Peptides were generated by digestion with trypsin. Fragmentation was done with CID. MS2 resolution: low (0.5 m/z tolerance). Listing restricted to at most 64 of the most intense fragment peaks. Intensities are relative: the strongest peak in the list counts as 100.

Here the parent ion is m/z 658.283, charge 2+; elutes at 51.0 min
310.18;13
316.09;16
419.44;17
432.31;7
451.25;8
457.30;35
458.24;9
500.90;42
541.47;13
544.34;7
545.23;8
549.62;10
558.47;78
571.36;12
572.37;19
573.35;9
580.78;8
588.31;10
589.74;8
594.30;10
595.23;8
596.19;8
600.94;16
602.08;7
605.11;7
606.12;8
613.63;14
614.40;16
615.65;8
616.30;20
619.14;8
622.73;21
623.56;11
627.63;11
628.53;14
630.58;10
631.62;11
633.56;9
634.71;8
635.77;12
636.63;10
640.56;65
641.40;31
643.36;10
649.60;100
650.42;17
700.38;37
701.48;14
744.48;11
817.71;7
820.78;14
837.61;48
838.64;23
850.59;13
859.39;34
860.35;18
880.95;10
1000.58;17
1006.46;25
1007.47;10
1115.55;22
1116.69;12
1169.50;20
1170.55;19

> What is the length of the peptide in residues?
10 residues in total.

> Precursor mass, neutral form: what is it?
1314.551 Da = 2 × (m/z − 1.00728).

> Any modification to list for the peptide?
Modifications to report: none.

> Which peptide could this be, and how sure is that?
1. AEDYHQDFYK: firm, 99%

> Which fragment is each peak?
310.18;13 y2
316.09;16 b3
419.44;17 y6²⁺
432.31;7 n/a
451.25;8 a4
457.30;35 y3
458.24;9 y3 isotope
500.90;42 y7²⁺
541.47;13 n/a
544.34;7 n/a
545.23;8 n/a
549.62;10 n/a
558.47;78 y8²⁺
571.36;12 n/a
572.37;19 y4
573.35;9 y4 isotope
580.78;8 n/a
588.31;10 a5
589.74;8 n/a
594.30;10 n/a
595.23;8 n/a
596.19;8 n/a
600.94;16 n/a
602.08;7 n/a
605.11;7 n/a
606.12;8 n/a
613.63;14 n/a
614.40;16 n/a
615.65;8 n/a
616.30;20 b5
619.14;8 n/a
622.73;21 n/a
623.56;11 n/a
627.63;11 n/a
628.53;14 n/a
630.58;10 n/a
631.62;11 n/a
633.56;9 n/a
634.71;8 n/a
635.77;12 n/a
636.63;10 n/a
640.56;65 n/a
641.40;31 n/a
643.36;10 n/a
649.60;100 precursor-H2O²⁺
650.42;17 n/a
700.38;37 y5
701.48;14 y5 isotope
744.48;11 b6
817.71;7 n/a
820.78;14 n/a
837.61;48 y6
838.64;23 y6 isotope
850.59;13 n/a
859.39;34 b7
860.35;18 b7 isotope
880.95;10 n/a
1000.58;17 y7
1006.46;25 b8
1007.47;10 b8 isotope
1115.55;22 y8
1116.69;12 y8 isotope
1169.50;20 b9
1170.55;19 n/a

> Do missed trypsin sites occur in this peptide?
There are none.